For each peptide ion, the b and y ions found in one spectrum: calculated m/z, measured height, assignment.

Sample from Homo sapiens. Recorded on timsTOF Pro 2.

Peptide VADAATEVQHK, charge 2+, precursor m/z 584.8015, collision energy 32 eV
284.172 425 y2
286.140 383 b3
357.177 617 b4
412.230 797 y3
428.214 244 b5
511.299 999 y4
640.341 446 y5
658.304 255 b7
741.389 903 y6
757.373 457 b8
812.426 255 y7
883.463 128 y8
998.490 457 y9
1069.527 521 y10

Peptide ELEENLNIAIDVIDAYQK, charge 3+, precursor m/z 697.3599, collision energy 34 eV
438.235 236 y3
501.219 247 b4
509.272 118 y4
624.299 118 y5
737.383 999 y6
842.389 107 b7
951.478 462 y8
1026.510 236 b9
1135.599 226 y10

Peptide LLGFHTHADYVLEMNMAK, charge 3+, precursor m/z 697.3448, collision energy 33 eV
227.175 384 b2
284.197 227 b3
349.190 120 y3
403.719 273 b7^2
418.704 287 y7^2
431.265 157 b4
439.238 291 b8^2
463.233 278 y4
468.238 291 y8^2
496.751 657 b9^2
568.324 92 b5
578.283 805 b10^2
594.274 601 y5
627.817 999 b11^2
669.372 194 b6
684.359 351 b12^2
711.331 171 y12^2
723.316 902 y6
748.880 143 b13^2
761.855 116 y13^2
806.431 278 b7
814.401 153 b14^2
830.385 185 y14^2
836.400 736 y7
871.422 208 b15^2
877.468 97 b8
903.919 153 y15^2
932.429 555 y16^2
935.469 314 y8
936.942 139 b16^2
988.971 291 y17^2
992.495 97 b9
1098.532 106 y9
1155.558 236 b10
1213.559 106 y10
1254.627 166 b11
1522.703 217 y13

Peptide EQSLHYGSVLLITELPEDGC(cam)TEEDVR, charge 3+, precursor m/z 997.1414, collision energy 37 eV
501.238 999 b9^2
518.257 487 y4
653.764 599 y11^2
670.864 537 b12^2
710.306 624 y12^2
721.388 562 b13^2
748.347 500 y6
842.451 325 b15^2
902.400 549 b8
908.378 537 y7
1114.553 674 b10

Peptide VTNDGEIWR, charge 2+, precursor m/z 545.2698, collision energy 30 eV
361.198 335 y2
430.193 322 b4
474.282 531 y3
487.215 158 b5
603.325 152 y4
616.257 247 b6
660.346 639 y5
775.373 677 y6
889.416 999 y7
990.464 234 y8

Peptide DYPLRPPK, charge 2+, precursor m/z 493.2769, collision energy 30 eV
244.166 82 y2
279.098 156 b2
341.218 250 y3
376.150 55 b3
497.319 294 y4
610.404 363 y5
645.336 94 b5
707.456 999 y6
742.388 66 b6

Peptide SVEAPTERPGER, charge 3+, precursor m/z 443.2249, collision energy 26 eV
307.672 55 y5^2
316.150 39 b3
372.193 44 y6^2
387.187 19 b4
422.717 65 y7^2
458.236 37 y4
471.244 129 y8^2
484.240 54 b5
484.246 22 b9^2
506.762 163 y9^2
571.283 999 y10^2
614.337 37 y5
620.818 20 y11^2
844.427 23 y7
941.480 19 y8

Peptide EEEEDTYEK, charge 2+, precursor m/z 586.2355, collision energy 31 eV
276.155 423 y2
439.219 935 y3
540.266 999 y4
655.293 897 y5
784.336 819 y6
913.379 128 y7
1042.421 295 y8

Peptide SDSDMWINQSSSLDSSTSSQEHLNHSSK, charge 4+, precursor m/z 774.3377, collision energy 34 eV
290.098 543 b3
405.125 360 b4
536.166 280 b5
627.297 280 y11^2
685.363 88 y6
721.337 336 y13^2
722.245 168 b6
764.853 368 y14^2
822.366 823 y15^2
835.329 192 b7
878.908 400 y16^2
922.424 471 y17^2
949.372 224 b8
965.940 999 y18^2
1009.456 208 y19^2

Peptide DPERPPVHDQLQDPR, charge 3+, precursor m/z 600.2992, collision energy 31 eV
272.172 999 y2
498.231 216 b4
504.746 331 y8^2
515.257 280 y4
522.249 288 b9^2
586.278 316 b10^2
595.283 474 b5
628.341 79 y5
642.820 367 b11^2
651.333 280 y11^2
706.849 496 b12^2
764.363 532 b13^2
791.405 338 b7
871.427 395 y7
928.464 273 b8

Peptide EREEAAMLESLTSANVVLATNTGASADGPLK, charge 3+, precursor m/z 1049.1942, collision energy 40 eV
357.250 120 y3
414.271 110 y4
415.194 310 b3
465.721 619 b8^2
529.298 280 y5
600.335 210 y6
601.804 599 y13^2
615.273 200 b5
658.346 999 y14^2
687.367 430 y7
707.880 380 y15^2
757.415 380 y16^2
759.859 260 b14^2
815.426 110 y9
816.880 539 b15^2
817.351 240 b7
849.955 410 y18^2
866.415 490 b16^2
915.949 500 b17^2
916.473 110 y10
930.435 280 b8
943.995 250 y20^2
972.491 569 b18^2
1000.537 549 y21^2
1008.009 390 b19^2
1030.516 200 y11
1058.533 420 b20^2
1131.564 110 y12
1166.078 210 b22^2
1202.601 270 y13
1230.636 100 y25^2
1273.624 100 b25^2

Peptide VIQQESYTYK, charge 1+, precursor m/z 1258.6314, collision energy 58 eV
310.176 483 y2
341.218 849 b3
411.224 366 y3
469.277 400 b4
574.287 882 y4
598.320 833 b5
661.319 733 y5
685.352 833 b6
790.362 699 y6
848.415 183 b7
918.420 166 y7
949.463 366 b8
1046.479 166 y8
1112.526 633 b9
1159.563 999 y9

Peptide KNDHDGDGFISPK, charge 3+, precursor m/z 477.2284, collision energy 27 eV
244.166 912 y2
331.198 999 y3
358.172 824 b3
420.168 649 b8^2
493.702 687 b9^2
594.270 450 y11^2
820.420 137 y8
839.328 262 b8
986.396 762 b9
1099.480 425 b10

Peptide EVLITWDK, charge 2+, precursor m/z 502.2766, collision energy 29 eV
229.118 551 b2
262.140 141 y2
448.219 487 y3
549.267 999 y4
662.351 295 y5
775.435 615 y6